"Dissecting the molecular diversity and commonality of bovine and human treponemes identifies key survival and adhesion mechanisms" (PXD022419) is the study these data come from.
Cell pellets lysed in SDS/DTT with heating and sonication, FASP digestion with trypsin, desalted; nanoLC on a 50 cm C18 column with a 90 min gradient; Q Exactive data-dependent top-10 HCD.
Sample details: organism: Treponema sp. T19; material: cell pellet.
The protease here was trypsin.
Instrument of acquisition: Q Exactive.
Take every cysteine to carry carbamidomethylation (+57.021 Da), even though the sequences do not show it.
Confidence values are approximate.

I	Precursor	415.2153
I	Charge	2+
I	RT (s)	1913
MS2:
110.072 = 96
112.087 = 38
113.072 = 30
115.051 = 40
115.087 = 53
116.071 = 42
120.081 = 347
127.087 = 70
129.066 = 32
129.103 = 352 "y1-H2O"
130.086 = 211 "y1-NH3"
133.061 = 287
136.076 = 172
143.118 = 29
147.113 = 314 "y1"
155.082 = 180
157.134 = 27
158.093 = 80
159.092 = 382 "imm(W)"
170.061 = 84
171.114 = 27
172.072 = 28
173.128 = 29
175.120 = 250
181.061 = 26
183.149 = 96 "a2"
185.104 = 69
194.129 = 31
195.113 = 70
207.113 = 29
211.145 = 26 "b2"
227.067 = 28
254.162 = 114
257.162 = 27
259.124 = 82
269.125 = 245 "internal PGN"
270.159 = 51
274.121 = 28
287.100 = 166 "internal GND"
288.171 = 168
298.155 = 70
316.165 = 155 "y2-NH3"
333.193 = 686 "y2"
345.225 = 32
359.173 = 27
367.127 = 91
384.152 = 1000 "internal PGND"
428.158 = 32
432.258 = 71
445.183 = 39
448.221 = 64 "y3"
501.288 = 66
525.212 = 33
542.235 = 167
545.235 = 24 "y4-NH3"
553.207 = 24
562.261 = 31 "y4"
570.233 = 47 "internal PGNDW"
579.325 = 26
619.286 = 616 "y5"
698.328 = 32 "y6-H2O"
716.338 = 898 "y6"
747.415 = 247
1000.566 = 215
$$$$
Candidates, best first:
1. LPGNDWK	99%
Modified residues: none | Elemental formula: C38H56N10O11 | Calculated monoisotopic mass: 828.4130 Da | Mass error: +3.7 ppm | Intensity explained: 58% | Bonds covered: 6 of 6 | Order not shown by the fragments: none